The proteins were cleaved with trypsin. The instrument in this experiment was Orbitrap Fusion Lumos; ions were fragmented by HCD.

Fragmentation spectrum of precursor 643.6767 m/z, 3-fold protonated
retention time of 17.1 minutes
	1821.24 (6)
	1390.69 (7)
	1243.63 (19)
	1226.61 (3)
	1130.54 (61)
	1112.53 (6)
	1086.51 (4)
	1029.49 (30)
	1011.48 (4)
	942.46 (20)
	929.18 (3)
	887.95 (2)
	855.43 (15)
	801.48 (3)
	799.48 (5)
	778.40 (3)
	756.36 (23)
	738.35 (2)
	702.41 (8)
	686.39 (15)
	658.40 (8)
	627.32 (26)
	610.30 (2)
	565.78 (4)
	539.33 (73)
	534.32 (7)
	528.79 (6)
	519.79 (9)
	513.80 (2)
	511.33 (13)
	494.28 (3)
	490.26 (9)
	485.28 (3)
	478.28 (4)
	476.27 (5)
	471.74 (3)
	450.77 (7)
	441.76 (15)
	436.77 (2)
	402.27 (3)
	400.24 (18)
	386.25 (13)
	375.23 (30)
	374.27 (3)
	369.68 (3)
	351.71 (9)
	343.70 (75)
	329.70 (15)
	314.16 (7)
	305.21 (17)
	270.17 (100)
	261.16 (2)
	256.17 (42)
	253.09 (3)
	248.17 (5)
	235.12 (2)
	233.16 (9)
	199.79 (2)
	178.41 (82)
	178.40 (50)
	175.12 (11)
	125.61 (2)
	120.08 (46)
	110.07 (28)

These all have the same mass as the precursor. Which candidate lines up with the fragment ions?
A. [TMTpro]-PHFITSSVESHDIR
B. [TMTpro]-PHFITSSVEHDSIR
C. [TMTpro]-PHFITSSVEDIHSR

Answer: B, [TMTpro]-PHFITSSVEHDSIR. The number of matched b and y ions is 21 for A, 23 for B and 21 for C.

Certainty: almost certain
Peak identities: 175.12 (y1) | 375.23 (y3) | 490.26 (y4) | 627.32 (y5) | 314.16 (y5++) | 756.36 (y6) | 855.43 (y7) | 942.46 (y8) | 471.74 (y8++) | 1029.49 (y9) | 1130.54 (y10) | 565.78 (y10++) | 1243.63 (y11) | 1390.69 (y12) | 402.27 (b1) | 539.33 (b2) | 270.17 (b2++) | 686.39 (b3) | 343.70 (b3++) | 799.48 (b4) | 400.24 (b4++) | 450.77 (b5++) | 494.28 (b6++) | 610.30 (y5-NH3) | 738.35 (y6-H2O) | 369.68 (y6-H2O++) | 1011.48 (y9-H2O) | 1112.53 (y10-H2O) | 261.16 (b2-H2O++) | 441.76 (b5-H2O++) | 485.28 (b6-H2O++) | 528.79 (b7-H2O++) | 374.27 (a1) | 511.33 (a2) | 658.40 (a3) | 253.09 (internal HD) | 110.07 (imm H) | 120.08 (imm F) | 305.21 (tag ion)